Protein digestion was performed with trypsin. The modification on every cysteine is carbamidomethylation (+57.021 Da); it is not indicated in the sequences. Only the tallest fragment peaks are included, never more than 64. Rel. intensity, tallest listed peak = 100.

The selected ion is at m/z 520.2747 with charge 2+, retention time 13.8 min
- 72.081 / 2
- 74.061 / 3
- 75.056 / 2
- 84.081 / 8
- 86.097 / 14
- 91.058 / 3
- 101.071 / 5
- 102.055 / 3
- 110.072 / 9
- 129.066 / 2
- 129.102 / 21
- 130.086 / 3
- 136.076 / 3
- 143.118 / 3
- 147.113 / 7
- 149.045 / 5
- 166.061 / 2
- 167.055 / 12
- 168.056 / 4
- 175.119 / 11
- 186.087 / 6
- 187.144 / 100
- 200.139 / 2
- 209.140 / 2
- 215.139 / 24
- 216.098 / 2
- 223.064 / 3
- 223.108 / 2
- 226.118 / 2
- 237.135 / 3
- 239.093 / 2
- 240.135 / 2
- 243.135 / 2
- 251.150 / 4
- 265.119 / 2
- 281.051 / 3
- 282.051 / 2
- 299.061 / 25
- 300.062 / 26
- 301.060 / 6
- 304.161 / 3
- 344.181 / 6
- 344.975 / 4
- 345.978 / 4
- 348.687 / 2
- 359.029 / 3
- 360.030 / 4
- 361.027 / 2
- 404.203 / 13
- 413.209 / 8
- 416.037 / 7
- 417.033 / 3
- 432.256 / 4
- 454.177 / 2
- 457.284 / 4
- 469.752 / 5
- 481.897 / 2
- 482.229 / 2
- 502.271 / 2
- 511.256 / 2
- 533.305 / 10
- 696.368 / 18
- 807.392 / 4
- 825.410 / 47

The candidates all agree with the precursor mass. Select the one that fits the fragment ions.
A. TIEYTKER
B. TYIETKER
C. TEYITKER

The answer is A. The counts of b and y ions that match are 11 for A, 6 for B and 5 for C.

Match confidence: 0.99
Annotation:
| m/z | ion |
|---|---|
| 74.06 | a_1 |
| 84.08 | imm. K-NH3 |
| 86.10 | imm. L/I |
| 102.06 | imm. E |
| 136.08 | imm. Y |
| 175.12 | y_1 |
| 187.14 | a_2 |
| 215.14 | b_2 |
| 243.14 | int IE |
| 265.12 | int YT |
| 304.16 | y_2 |
| 344.18 | b_3 |
| 348.69 | y_5^2+ |
| 404.20 | y_6-H2O^2+ |
| 413.21 | y_6^2+ |
| 432.26 | y_3 |
| 469.75 | y_7^2+ |
| 533.31 | y_4 |
| 696.37 | y_5 |
| 807.39 | y_6-H2O |
| 825.41 | y_6 |